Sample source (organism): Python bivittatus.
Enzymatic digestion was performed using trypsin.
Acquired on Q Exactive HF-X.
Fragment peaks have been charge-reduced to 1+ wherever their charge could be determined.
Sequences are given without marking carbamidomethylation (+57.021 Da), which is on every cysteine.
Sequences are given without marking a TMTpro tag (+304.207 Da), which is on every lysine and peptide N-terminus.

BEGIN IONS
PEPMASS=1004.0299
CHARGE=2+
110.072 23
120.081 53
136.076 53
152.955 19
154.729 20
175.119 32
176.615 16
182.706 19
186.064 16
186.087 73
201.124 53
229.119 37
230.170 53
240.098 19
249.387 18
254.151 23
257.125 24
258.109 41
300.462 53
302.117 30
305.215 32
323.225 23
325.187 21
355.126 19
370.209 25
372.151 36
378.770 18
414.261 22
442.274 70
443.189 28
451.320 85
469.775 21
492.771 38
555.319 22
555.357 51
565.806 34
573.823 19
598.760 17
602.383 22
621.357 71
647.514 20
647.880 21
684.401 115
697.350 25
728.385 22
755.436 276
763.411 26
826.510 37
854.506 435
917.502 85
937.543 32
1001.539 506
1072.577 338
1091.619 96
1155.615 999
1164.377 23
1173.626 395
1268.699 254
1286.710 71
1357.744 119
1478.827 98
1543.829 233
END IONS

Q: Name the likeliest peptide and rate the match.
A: HLEAVM[+15.9949]ATLANAADIF (confidence 99%)

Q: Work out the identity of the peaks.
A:
442.27 b1 +H
555.36 b2 +L
684.40 b3 +E
755.44 b4 +A
854.51 b5 +V
1001.54 b6 +M[+15.9949]
1072.58 b7 +A
1173.63 b8 +T
1286.71 b9 +L
1357.74 b10 +A
937.54 b6-CH4SO
1155.62 b8-H2O
1268.70 b9-H2O
1478.83 b12-CH4SO
763.41 b12-NH3(2+)
826.51 a5
186.09 int(AN)
201.12 int(DI-CO)
229.12 int(DI)
257.13 int(ANA)
258.11 int(AAD)
370.21 int(LANA)
372.15 int(NAAD)
110.07 imm. H
120.08 imm. F
305.22 whole tag